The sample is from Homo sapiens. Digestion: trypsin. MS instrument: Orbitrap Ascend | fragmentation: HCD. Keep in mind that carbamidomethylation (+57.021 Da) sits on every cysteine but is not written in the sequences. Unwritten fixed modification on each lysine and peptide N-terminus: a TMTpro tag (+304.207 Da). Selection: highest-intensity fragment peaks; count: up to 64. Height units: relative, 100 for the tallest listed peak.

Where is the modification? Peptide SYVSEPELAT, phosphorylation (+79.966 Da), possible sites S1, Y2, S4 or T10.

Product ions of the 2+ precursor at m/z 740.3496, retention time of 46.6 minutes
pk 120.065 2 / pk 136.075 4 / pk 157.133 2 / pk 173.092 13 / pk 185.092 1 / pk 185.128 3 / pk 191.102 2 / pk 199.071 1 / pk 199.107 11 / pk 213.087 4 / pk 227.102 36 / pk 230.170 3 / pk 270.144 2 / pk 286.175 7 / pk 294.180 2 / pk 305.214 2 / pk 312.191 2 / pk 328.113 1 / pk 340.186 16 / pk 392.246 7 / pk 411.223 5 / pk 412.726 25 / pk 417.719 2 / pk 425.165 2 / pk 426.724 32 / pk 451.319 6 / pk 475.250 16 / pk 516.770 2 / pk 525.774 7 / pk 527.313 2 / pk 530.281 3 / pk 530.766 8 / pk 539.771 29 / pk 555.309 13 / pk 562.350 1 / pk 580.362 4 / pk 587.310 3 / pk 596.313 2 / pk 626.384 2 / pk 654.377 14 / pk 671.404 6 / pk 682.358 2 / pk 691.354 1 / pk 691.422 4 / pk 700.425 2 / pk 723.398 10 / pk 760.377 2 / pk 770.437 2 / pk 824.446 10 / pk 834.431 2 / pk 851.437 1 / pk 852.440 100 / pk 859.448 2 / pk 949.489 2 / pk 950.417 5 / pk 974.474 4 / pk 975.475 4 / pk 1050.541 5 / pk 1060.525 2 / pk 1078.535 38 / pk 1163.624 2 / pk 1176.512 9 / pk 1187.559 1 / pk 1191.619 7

Modification site S4, peptide SYVS[+79.9663]EPELAT. What is seen for b2 at 555.309 and b3 at 654.377 fits S4 and does not fit Y2. Compatible with b1 at 392.246, b2 at 555.309 and b3 at 654.377: S4. Not compatible: S1. Looking at y5 at 530.281, b5 at 950.417 and b7 at 1176.512, the match is with S4, not with T10.

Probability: 0.99
What each peak is: 120.065 -> y1; 191.102 -> y2; 530.281 -> y5; 392.246 -> b1; 555.309 -> b2; 654.377 -> b3; 950.417 -> b5; 1176.512 -> b7; 173.092 -> y2-H2O; 286.175 -> y3-H2O; 723.398 -> b4-H3PO4; 852.440 -> b5-H3PO4; 949.489 -> b6-H3PO4; 1078.535 -> b7-H3PO4; 1191.619 -> b8-H3PO4; 527.313 -> a2; 626.384 -> a3; 691.354 -> precursor-H3PO4²⁺; 157.133 -> internal LA-CO; 185.128 -> internal LA; 199.107 -> internal EP-CO; 227.102 -> internal EP; 340.186 -> internal PEL; 411.223 -> internal PELA; 136.075 -> imm(Y); 305.214 -> tag ion